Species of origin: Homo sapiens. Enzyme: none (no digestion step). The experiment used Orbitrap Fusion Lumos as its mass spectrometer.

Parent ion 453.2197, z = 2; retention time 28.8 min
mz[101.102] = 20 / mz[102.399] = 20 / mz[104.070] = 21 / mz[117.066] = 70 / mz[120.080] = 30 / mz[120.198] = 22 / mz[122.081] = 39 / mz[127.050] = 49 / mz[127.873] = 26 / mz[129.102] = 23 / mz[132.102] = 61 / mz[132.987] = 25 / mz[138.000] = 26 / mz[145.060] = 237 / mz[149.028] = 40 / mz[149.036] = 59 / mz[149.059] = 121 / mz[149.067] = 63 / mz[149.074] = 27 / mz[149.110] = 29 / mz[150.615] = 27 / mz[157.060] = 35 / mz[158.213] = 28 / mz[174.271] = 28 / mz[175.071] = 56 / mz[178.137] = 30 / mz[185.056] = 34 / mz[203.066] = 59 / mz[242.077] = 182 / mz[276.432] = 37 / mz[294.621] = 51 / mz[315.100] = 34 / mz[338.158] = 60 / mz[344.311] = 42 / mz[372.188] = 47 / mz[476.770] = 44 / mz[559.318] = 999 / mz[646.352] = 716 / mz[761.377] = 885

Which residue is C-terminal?
Leucine or isoleucine, written L/I.

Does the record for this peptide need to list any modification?
No modifications to list.

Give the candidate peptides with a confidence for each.
GSDSPRSSL (secure)

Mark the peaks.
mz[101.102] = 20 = ? / mz[102.399] = 20 = ? / mz[104.070] = 21 = ? / mz[117.066] = 70 = a2 / mz[120.080] = 30 = ? / mz[120.198] = 22 = ? / mz[122.081] = 39 = ? / mz[127.050] = 49 = b2-H2O / mz[127.873] = 26 = ? / mz[129.102] = 23 = ? / mz[132.102] = 61 = y1 / mz[132.987] = 25 = ? / mz[138.000] = 26 = ? / mz[145.060] = 237 = b2 / mz[149.028] = 40 = ? / mz[149.036] = 59 = ? / mz[149.059] = 121 = ? / mz[149.067] = 63 = ? / mz[149.074] = 27 = ? / mz[149.110] = 29 = ? / mz[150.615] = 27 = ? / mz[157.060] = 35 = internal SS-H2O / mz[158.213] = 28 = ? / mz[174.271] = 28 = ? / mz[175.071] = 56 = internal SS / mz[178.137] = 30 = ? / mz[185.056] = 34 = internal SD-H2O / mz[203.066] = 59 = internal SD / mz[242.077] = 182 = b3-H2O / mz[276.432] = 37 = ? / mz[294.621] = 51 = ? / mz[315.100] = 34 = ? / mz[338.158] = 60 = ? / mz[344.311] = 42 = ? / mz[372.188] = 47 = y7-H2O++ / mz[476.770] = 44 = ? / mz[559.318] = 999 = y5 / mz[646.352] = 716 = y6 / mz[761.377] = 885 = y7